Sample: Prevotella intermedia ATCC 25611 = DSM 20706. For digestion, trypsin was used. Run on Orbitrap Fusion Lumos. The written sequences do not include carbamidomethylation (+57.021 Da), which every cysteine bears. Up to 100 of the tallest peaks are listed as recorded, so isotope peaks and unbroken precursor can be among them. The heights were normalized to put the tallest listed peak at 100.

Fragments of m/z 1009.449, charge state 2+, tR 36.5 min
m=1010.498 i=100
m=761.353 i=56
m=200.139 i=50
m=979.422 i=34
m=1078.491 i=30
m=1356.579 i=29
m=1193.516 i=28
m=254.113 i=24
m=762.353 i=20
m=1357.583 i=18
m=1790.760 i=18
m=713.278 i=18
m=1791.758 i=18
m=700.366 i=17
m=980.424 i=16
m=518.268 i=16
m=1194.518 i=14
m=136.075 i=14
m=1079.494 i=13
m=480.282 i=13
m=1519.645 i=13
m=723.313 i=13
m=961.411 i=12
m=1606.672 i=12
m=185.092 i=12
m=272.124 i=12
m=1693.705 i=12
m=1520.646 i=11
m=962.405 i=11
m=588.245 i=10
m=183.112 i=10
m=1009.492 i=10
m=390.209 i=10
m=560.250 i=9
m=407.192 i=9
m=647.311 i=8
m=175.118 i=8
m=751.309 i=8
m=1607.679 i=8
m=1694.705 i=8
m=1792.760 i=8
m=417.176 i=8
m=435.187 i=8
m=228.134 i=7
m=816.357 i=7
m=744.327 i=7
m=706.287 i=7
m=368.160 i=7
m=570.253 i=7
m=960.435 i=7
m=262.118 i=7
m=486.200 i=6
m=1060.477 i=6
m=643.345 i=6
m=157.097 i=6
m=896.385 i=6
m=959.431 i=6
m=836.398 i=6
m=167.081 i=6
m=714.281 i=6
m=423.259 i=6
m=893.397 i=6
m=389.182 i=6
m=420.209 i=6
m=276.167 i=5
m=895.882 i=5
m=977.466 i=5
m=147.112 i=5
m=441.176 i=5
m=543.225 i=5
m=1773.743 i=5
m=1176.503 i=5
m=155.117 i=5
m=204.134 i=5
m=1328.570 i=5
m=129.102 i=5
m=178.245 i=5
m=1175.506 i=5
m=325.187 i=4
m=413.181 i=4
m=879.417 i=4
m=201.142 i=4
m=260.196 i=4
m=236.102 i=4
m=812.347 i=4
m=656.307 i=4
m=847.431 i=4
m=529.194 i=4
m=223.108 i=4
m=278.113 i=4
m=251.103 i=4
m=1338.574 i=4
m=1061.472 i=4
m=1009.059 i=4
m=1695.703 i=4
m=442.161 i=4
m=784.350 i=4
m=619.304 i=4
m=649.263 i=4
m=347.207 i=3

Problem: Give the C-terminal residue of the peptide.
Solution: Arginine, R.

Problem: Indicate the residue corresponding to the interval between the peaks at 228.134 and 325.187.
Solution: The gap comes to 97.053. The residue that fits is proline (P), residue mass 97.053.

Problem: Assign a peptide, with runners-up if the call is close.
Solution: NLPSSYYDVW[+31.9898]NEQNTR 90%

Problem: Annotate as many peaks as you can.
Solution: 175.118 y1, 276.167 y2, 390.209 y3, 518.268 y4, 647.311 y5, 761.353 y6, 979.422 y7, 1078.491 y8, 1193.516 y9, 1356.579 y10, 1519.645 y11, 1606.672 y12, 1693.705 y13, 1790.760 y14, 895.882 y14++, 228.134 b2, 325.187 b3, 744.327 y6-NH3, 961.411 y7-H2O, 1060.477 y8-H2O, 1175.506 y9-H2O, 1338.574 y10-H2O, 1773.743 y14-NH3, 200.139 a2, 157.097 int. PS-CO, 167.081 int. PS-H2O, 185.092 int. PS, 223.108 int. SY-CO, 251.103 int. SY, 254.113 int. PSS-H2O, 272.124 int. PSS, 435.187 int. PSSY, 442.161 int. YYD, 529.194 int. SYYD, 713.278 int. PSSYYD, 136.075 imm. Y, 201.142 a2 M+1, 714.281 int. PSSYYD M+1, 762.353 y6 M+1, 896.385 y14++ M+1, 980.424 y7 M+1, 1061.472 y8-H2O M+1, 1079.494 y8 M+1, 1176.503 y9-H2O M+1, 1194.518 y9 M+1, 1357.583 y10 M+1, 1520.646 y11 M+1, 1607.679 y12 M+1, 1694.705 y13 M+1, 1695.703 y13 M+2, 1791.758 y14 M+1, 1792.760 y14 M+2

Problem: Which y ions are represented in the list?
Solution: y1, y2, y3, y4, y5, y6, y7, y8, y9, y10, y11, y12, y13 and y14.

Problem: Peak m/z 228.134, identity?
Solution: m/z 228.134 is b2: the first 2 residues (NL), charge 1+.

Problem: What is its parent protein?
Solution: TonB-dependent receptor (CUC04_01990, A0A2G9IFD4), residues 325 to 340 (shared; other genes: 12).

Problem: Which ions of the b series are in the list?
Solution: b2 and b3.